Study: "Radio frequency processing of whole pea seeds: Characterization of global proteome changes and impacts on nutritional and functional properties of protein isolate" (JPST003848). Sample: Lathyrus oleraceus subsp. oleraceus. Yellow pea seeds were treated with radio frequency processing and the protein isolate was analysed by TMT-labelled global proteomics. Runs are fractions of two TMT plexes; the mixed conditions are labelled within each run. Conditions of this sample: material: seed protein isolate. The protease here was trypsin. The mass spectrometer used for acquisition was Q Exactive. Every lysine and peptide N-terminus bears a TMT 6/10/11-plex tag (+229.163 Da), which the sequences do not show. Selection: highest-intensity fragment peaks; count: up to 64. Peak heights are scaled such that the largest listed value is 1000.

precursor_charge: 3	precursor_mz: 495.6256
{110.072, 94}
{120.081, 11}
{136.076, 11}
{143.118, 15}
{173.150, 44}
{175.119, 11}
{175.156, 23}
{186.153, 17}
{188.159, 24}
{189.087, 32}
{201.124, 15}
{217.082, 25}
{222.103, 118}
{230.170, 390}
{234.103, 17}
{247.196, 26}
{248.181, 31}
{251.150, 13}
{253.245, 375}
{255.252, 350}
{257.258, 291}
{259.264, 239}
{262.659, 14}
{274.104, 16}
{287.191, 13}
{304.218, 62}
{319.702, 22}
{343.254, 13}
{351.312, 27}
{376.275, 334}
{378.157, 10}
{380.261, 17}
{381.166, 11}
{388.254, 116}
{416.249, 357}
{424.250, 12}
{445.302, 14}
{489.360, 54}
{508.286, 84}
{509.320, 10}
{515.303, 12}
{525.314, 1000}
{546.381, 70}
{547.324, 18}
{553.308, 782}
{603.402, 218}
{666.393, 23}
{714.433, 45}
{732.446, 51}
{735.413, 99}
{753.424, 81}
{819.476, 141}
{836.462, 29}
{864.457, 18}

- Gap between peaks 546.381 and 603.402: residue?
  Spacing 57.021 -> glycine (G), residue mass 57.021.

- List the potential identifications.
  WHISEGGLK
Reliability: very strong

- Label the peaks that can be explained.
  imm(H) 110.07, SE-CO internal 189.09, IS internal 201.12, SE internal 217.08, tag ion 230.17, HI internal 251.15, SEG internal 274.10, y1 376.28, a1 388.25, b1 416.25, y2 489.36, a2 525.31, y3 546.38, b2 553.31, y4 603.40, b3 666.39, y5-H2O 714.43, y5 732.45, b4-H2O 735.41, b4 753.42, y6 819.48, b5-H2O 864.46

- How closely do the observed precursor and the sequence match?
  Theoretical m/z 495.6257; mass error -0.2 ppm.

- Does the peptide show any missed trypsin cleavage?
  No missed cleavages.

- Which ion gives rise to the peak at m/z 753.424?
  The signal at m/z 753.424 corresponds to b4, namely the first 4 residues (WHIS), charge 1+.